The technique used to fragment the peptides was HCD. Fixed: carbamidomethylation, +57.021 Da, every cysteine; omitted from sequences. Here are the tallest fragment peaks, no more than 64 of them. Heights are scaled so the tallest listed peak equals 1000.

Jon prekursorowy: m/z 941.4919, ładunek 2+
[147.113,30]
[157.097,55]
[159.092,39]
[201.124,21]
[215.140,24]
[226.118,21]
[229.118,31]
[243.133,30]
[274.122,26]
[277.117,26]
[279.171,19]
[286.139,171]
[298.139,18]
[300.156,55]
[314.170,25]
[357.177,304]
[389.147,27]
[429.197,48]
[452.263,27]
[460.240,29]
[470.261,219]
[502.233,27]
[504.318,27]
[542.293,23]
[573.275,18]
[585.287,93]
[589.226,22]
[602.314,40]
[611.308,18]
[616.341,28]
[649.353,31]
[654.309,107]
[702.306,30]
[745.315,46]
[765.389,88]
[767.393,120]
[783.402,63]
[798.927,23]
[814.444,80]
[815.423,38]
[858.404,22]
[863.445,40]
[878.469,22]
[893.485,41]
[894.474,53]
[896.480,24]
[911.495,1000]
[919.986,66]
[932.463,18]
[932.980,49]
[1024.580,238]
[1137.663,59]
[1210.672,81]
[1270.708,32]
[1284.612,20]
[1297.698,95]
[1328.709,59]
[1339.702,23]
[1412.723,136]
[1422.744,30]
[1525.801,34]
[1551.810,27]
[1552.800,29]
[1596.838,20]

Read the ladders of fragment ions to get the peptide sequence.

The precursor ion (m/z 941.4919, charge 2+) has a neutral mass of 1880.969 Da.

y series | from C-terminus | start H2O + H+ (19.018):
y1 147.113: +128.095 = K
y? 460.240: +313.127 = a stretch that the mass alone does not identify
y? 616.341: +156.101 = R
y? 814.444: +198.103 = tentatively P + T, order unknown
y? 911.495: +97.051 = P
y? 1024.580: +113.085 = L/I
y? 1137.663: +113.083 = L/I
y? 1297.698: +160.035 = C(+57.02)
y? 1412.723: +115.025 = D
y? 1525.801: +113.078 = L/I
y? 1596.838: +71.037 = A
Gap from the last y ion to MH+: 285.14 = tentatively E + R, or V + W, order unknown

b ladder as read from the N-terminus, with a proton (1.007) as the base:
b? 157.097: +156.090 = tentatively R, or G + V, order unknown
b? 286.139: +129.042 = E
b? 357.177: +71.038 = A
b? 470.261: +113.084 = L/I
b? 585.287: +115.026 = D
b? 745.315: +160.028 = C(+57.02)
b? 858.404: +113.089 = L/I
b? 1422.744: +564.340 = a stretch that the mass alone does not identify

Combined: [gap 156.090]EALDCLLP[gap 198.103]R[gap 313.127]K. These steps give only the mass of each gap. L = Leu or Ile.

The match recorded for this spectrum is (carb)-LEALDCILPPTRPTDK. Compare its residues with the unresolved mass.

The gap of 156.090 is (carb)-L, calculated 156.090.
The gap of 198.103 is PT, calculated 198.100.
The gap of 313.127 is PTD, calculated 313.127.
Total: 1880.967 Da calculated, 1880.969 Da from the precursor.

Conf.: confident
Fragment assignments:
y8+ 911.495
b3+ 357.177
y9+ 1024.580
b4+ 470.261
b2+ 286.139
y12+ 1412.723
y11+ 1297.698
b5+ 585.287
y7+ 814.444
y10+ 1137.663
internal ALD 300.156
b1+ 157.097
y8-NH3+ 894.474
parent-NH3++ 932.980
internal EALD 429.197
b6+ 745.315
y8-H2O+ 893.485
y15++ 863.445
y13+ 1525.801
internal LD 229.118
y11++ 649.353
b12+ 1422.744
y1+ 147.113
y4+ 460.240
y5+ 616.341
internal LDCI 502.233
internal LDC 389.147
internal PPTR 452.263
internal CI 274.122
internal EAL 314.170
y14++ 798.927
b7+ 858.404
internal LD-CO 201.124
y14+ 1596.838